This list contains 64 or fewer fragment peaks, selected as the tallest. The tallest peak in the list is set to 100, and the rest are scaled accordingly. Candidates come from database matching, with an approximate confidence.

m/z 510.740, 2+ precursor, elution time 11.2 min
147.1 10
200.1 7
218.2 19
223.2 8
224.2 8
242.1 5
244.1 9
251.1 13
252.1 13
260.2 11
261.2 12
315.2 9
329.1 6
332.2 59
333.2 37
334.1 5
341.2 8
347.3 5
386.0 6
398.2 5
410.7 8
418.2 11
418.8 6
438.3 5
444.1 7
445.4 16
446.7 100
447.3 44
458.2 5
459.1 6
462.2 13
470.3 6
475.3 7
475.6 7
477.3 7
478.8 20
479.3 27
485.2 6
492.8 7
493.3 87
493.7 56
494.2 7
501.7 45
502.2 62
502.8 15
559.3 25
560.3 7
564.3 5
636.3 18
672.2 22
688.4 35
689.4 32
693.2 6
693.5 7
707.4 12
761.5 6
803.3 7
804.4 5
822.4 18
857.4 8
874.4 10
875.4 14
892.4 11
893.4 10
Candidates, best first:
1. GAGM(+15.99)ENINAK | 0.99
PTMs: oxidation on M4 | Monoisotopic mass: 1019.4706 Da | Matched intensity: 41% | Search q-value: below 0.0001 | Protein: Ribosomal protein eL8/eL30/eS12/Gadd45 domain-containing protein (AB1Y20_007858, A0AB34IT12)
Assignments: 147.1 (y1), 200.1 (y2-18), 218.2 (y2), 315.2 (b4-18), 332.2 (y3), 418.2 (y7^2), 444.1 (b5-18), 445.4 (y4), 446.7 (y8^2), 462.2 (b5), 502.2 (precursor-18^2), 559.3 (y5), 560.3 (y5 isotope), 672.2 (b7-17), 688.4 (y6), 803.3 (b8), 857.4 (b9-17), 874.4 (b9), 875.4 (y8-17), 892.4 (y8)

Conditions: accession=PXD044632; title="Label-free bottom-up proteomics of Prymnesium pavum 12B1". The sample was sourced from Prymnesium parvum. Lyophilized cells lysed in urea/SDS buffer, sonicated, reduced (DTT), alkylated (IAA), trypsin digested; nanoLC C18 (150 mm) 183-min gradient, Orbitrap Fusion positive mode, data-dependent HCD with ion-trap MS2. Conditions of this sample: strain: 12B1; material: lyophilized cell pellet; extract: tryptic peptides (urea/SDS lysate). The proteins had been digested by trypsin. The spectra come from Orbitrap Fusion, and fragmentation was by CID. Fragment masses are of low resolution, good to about 0.5 m/z.